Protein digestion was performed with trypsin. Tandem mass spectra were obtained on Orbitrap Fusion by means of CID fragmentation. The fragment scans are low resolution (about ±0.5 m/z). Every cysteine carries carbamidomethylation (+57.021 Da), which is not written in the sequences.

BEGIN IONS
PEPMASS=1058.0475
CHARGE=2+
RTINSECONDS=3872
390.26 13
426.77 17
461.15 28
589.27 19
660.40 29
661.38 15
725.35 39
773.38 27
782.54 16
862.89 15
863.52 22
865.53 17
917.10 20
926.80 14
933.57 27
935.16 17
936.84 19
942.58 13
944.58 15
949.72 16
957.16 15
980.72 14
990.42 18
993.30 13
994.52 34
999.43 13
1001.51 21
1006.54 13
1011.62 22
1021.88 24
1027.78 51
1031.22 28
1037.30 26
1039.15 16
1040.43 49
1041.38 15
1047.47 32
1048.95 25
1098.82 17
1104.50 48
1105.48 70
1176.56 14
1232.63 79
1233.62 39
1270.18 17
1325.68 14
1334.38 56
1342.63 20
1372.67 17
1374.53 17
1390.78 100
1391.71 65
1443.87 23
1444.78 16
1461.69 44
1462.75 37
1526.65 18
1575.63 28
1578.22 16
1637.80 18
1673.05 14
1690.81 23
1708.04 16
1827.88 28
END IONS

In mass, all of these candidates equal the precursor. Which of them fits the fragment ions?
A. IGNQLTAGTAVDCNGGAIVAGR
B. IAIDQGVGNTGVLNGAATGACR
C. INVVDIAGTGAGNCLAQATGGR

INVVDIAGTGAGNCLAQATGGR, option C. Compare the matched b and y ions: 1 for A, 2 for B and 18 for C.

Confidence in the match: confident
What each peak is: y4 390.26; y5 461.15; y6 589.27; y7 660.40; y7 iso1 661.38; b7 725.35; y8 773.38; b8 782.54; b9-H2O 865.53; y9 933.57; y20^2+ 944.58; b11-NH3 994.52; y21^2+ 1001.51; b11 1011.62; y10 1047.47; p-H2O^2+ 1048.95; y11 1104.50; y13 1232.63; y13 iso1 1233.62; b14-NH3 1325.68; b14 1342.63; y15-H2O 1372.67; y15 1390.78; y15 iso1 1391.71; y16 1461.69; y16 iso1 1462.75; b16 1526.65; b17-NH3 1637.80